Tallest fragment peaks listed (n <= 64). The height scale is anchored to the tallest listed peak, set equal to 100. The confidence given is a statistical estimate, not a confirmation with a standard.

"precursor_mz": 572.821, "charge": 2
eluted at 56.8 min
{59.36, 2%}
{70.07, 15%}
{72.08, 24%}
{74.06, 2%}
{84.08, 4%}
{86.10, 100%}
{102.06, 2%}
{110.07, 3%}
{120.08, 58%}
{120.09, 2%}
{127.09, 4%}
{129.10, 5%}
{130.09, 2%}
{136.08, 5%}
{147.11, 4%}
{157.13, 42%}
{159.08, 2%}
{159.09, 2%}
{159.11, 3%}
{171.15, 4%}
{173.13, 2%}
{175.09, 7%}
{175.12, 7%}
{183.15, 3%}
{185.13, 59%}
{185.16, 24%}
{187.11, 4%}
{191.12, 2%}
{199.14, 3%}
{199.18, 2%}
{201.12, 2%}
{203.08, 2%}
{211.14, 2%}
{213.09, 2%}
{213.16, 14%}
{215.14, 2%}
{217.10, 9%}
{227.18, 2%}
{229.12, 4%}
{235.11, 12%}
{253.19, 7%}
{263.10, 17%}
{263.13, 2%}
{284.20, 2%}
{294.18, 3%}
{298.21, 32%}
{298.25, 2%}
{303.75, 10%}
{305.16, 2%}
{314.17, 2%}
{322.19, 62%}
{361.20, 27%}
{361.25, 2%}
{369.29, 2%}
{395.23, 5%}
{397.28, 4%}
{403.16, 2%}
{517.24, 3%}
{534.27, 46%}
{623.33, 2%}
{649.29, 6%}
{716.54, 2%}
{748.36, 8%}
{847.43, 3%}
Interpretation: ALLVVDPDFR, probability 99%
Mods: none
Chemical formula: C53H85N13O15
Theoretical neutral mass: 1143.6288 Da
Bonds covered: 7 of 9
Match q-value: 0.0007
Protein match: Small ribosomal subunit protein uS9 (rpsI, A0A3F3HGJ4)
Protein positions: 87-96
Organism: Fructobacillus tropaeoli
Neutral mass: 1143.627 Da
Ion assignments: 70.07 P immonium; 72.08 V immonium; 86.10 L/I immonium; 120.08 F immonium; 157.13 a2; 171.15 internal-VV-CO; 175.12 y1; 185.13 b2; 185.16 internal-LV-CO; 199.14 internal-VV; 199.18 internal-LL-CO; 213.09 internal-DP; 213.16 internal-LV; 227.18 internal-LL; 235.11 internal-DF-CO; 263.10 internal-DF; 298.21 b3; 305.16 y2-NH3; 314.17 internal-VVD; 322.19 y2; 369.29 a4; 397.28 b4; 517.24 y4-NH3; 534.27 y4; 649.29 y5; 748.36 y6; 847.43 y7

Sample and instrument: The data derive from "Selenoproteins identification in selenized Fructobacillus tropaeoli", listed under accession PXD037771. The material is from Fructobacillus tropaeoli. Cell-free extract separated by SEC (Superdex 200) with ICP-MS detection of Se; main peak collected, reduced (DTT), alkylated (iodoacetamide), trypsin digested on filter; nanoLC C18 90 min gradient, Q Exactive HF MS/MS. Protease for the digest: trypsin. Note that the data were acquired on Q Exactive HF with HCD fragmentation.